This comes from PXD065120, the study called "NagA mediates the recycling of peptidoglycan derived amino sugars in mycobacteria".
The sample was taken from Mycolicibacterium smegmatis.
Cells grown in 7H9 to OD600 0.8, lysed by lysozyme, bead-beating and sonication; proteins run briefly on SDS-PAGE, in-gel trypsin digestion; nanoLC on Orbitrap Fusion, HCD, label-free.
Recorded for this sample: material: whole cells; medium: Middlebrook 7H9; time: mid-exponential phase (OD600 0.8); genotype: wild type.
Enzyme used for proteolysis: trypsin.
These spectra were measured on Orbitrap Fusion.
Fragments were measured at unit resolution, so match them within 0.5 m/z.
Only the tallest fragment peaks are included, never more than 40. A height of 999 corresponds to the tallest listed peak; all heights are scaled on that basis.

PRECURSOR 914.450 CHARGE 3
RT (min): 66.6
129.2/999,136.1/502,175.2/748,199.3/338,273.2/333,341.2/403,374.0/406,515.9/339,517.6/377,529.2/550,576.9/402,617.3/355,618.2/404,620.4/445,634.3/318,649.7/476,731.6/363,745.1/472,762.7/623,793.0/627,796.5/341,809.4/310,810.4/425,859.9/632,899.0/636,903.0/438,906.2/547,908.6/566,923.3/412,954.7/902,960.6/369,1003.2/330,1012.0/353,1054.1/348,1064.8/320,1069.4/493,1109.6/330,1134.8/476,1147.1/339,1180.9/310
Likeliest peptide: EDETMLVQSGKPVGVFQTHEWAPR [high]
Calculated monoisotopic mass: 2740.3279 Da; Matched intensity: 27%; Bond coverage: 8 of 23; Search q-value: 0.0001; Taxon: Mycolicibacterium smegmatis
Fragment ions: y(1) 175.2, b(3) 374.0, y(4) 529.2, y(13)^2 762.7, b(16)^2 859.9, y(16)^2 899.0, prec-H2O^3 908.6, b(17)^2 923.3, y(18)^2 1012.0